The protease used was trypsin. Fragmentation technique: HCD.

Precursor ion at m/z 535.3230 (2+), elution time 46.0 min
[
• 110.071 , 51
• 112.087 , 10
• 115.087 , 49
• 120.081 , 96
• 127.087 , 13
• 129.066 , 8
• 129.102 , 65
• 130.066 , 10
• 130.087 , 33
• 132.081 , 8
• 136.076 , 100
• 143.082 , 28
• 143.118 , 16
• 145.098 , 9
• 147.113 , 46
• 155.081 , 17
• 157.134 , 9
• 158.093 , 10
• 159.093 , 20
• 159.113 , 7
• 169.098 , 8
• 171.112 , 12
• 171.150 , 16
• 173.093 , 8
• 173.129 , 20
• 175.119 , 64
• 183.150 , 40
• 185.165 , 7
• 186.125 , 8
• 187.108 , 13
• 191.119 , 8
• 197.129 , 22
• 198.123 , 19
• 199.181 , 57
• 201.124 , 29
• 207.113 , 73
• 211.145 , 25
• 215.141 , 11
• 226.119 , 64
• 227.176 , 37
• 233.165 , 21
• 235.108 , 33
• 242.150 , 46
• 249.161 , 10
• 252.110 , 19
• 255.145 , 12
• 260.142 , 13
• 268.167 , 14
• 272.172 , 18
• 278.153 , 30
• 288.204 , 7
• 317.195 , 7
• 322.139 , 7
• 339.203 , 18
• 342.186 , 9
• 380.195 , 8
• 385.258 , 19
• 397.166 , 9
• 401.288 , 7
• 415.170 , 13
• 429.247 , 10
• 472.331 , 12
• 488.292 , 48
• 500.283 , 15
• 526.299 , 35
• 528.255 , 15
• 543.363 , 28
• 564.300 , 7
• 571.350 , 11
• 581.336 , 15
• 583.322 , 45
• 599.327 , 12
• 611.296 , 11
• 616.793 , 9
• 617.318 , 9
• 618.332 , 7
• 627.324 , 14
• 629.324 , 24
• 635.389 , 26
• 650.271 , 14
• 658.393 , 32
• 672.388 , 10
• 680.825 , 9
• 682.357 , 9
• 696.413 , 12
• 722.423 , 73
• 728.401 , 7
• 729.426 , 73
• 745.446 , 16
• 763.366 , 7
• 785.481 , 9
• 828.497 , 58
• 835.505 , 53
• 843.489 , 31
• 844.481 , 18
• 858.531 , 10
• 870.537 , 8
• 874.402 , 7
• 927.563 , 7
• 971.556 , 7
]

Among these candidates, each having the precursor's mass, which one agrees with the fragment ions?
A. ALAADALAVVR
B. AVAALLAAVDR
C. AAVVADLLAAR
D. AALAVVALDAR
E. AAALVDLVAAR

Best fit: C

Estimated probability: 0.99
Fragment assignments: [(112.087, "R-NH3 immonium"), (115.087, "a2+"), (143.082, "b2+"), (158.093, "y1-NH3+"), (175.119, "y1+"), (242.150, "b3+"), (317.195, "y3+"), (543.363, "y5+"), (658.393, "y6+"), (729.426, "y7+"), (828.497, "y8+"), (927.563, "y9+")]